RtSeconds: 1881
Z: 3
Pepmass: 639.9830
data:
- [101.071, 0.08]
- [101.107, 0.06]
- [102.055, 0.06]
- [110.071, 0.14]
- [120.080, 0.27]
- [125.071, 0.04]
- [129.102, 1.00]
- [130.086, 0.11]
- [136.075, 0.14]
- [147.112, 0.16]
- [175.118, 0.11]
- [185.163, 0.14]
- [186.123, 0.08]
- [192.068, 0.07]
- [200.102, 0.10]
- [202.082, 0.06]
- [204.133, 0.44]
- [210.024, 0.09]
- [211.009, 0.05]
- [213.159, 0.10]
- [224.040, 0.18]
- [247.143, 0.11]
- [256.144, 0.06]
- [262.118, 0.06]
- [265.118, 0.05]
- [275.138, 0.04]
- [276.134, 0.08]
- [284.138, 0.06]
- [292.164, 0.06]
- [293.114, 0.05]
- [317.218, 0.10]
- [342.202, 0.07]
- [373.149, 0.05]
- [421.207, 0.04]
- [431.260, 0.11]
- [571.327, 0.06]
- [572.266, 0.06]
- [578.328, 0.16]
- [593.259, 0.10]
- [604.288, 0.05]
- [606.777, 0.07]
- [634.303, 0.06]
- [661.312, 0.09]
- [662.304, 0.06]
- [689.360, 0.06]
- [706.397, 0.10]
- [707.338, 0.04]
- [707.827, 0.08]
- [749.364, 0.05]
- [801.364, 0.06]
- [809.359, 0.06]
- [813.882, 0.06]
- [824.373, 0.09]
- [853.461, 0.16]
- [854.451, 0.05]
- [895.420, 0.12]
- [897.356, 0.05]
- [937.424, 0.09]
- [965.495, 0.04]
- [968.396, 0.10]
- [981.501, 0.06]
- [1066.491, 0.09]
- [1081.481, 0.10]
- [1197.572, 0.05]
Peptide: KYEGDKSEQFQFNIGK (confident, 99%)
Modifications: none | Chemical formula: C86H128N22O28 | Calculated mass: 1916.9268 Da | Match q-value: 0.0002
Matched peaks:
y1+: 147.11
y2+: 204.13
y3+: 317.22
y4+: 431.26
y5+: 578.33
y7+: 853.46
y8+: 981.50
y10+: 1197.57
y13++: 749.36
y14++: 813.88
y15++: 895.42
b2+: 292.16
b3+: 421.21
b5+: 593.26
b8+: 937.42
b10++: 606.78
b13++: 801.36
y1-H2O+: 129.10
y1-NH3+: 130.09
y2-H2O+: 186.12
y6-NH3+: 689.36
b2-NH3+: 275.14
a1+: 101.11
p-NH3+++: 634.30
internal-FN: 262.12
internal-YE-CO: 265.12
internal-QF: 276.13
internal-YE: 293.11
imm(Q): 101.07
imm(E): 102.06
imm(F): 120.08
imm(Y): 136.08
Apparently also in the isolation window: IVEIYGPESSGK, charge 2, m/z 639.83; its peaks: b2+ 213.16, b3+ 342.20, y6+ 604.29, y7+ 661.31, y8+ 824.37

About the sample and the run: Enzyme: trypsin. The spectra were recorded on Q Exactive HF.